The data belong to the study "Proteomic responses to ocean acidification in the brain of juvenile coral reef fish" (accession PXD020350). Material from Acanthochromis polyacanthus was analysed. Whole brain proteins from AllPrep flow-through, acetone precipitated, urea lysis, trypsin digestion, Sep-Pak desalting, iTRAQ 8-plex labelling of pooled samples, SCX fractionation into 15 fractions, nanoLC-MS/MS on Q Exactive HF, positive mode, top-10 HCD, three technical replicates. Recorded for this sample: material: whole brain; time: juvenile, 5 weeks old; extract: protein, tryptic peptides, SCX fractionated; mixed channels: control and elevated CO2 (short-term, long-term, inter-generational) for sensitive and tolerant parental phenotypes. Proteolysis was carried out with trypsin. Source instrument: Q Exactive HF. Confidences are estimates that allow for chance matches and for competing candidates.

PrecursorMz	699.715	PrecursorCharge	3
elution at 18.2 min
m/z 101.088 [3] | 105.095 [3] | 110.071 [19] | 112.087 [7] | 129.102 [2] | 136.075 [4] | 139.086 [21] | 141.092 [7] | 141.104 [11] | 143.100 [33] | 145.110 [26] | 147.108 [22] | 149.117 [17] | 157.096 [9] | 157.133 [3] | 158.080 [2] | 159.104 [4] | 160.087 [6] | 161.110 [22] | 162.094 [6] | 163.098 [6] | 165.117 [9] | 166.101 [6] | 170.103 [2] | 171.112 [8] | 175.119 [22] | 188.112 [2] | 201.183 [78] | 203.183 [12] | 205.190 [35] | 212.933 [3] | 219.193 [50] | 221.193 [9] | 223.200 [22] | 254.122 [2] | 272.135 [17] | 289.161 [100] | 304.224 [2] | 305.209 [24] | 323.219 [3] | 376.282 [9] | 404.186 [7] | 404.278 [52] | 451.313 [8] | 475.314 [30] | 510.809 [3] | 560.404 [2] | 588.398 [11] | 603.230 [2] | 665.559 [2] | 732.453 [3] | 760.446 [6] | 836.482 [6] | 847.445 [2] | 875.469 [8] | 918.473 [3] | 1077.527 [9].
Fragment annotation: 175.119 = y1 +R, 289.161 = y2 +N, 404.186 = y3 +D, 836.482 = y4 +K[+304.2054], 510.809 = y6 2+ +AI, 404.278 = b1 +[+304.2054]-V, 475.314 = b2 +A, 588.398 = b3 +L, 760.446 = b5 +GD, 875.469 = b6 +D, 1077.527 = b8 +SD, 272.135 = y2-NH3, 376.282 = a1, 560.404 = a3, 732.453 = a5, 112.087 = imm R-NH3, 305.209 = tag ion
Candidate peptides:
- [+304.2054]-VALGDDSDAIK[+304.2054]DNR (prob. 99%)
Modifications: an iTRAQ 8-plex tag on the N-terminus and an iTRAQ 8-plex tag on K11
Calculated mass: 2096.1323 Da
Bond coverage: 10 of 13
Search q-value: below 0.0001
Source protein: Aspartate aminotransferase (A0A3Q1H9V7)
Position in protein: 84-97
Species: Acanthochromis polyacanthus
Order not fixed by the main ion series: G4-D5, S7-D8, A9-I10